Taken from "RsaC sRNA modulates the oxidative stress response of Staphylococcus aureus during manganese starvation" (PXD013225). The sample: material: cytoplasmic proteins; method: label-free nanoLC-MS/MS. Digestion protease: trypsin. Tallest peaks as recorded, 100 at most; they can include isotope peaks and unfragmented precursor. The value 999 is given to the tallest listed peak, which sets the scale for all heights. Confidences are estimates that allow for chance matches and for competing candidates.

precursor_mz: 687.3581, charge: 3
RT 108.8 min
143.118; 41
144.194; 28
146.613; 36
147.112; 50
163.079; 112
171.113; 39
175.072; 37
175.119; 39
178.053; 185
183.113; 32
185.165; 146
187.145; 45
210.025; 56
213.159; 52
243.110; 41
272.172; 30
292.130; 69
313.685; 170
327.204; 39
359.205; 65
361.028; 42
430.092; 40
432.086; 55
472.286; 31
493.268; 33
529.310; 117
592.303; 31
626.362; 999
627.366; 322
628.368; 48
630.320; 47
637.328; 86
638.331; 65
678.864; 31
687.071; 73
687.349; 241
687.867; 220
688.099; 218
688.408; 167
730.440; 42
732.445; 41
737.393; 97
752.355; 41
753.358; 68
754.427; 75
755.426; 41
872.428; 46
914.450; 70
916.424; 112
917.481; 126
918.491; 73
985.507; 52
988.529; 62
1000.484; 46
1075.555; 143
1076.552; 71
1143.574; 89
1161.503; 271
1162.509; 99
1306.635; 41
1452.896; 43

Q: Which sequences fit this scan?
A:
1) MKEQLNQLSAYQPGLSPR (prob. 0.99)

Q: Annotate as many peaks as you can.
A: 143.12: internal-GL-CO, 171.11: internal-GL, 175.12: y1, 243.11: internal-NQ, 272.17: y2, 292.13: internal-YQ, 313.69: y6^2, 359.21: y3, 472.29: y4, 493.27: b8^2, 529.31: y5, 626.36: y6, 627.37: y6 13C, 628.37: y6 13C2, 630.32: b5, 737.39: y7-NH3, 754.43: y7, 755.43: y7 13C, 872.43: b7, 917.48: y8, 918.49: y8 13C, 985.51: b8, 988.53: y9, 1075.56: y10, 1076.55: y10 13C, 1143.57: b10, 1306.64: b11

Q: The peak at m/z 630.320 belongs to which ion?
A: m/z 630.320, ion b5, the first 5 residues (MKEQL), charge 1+.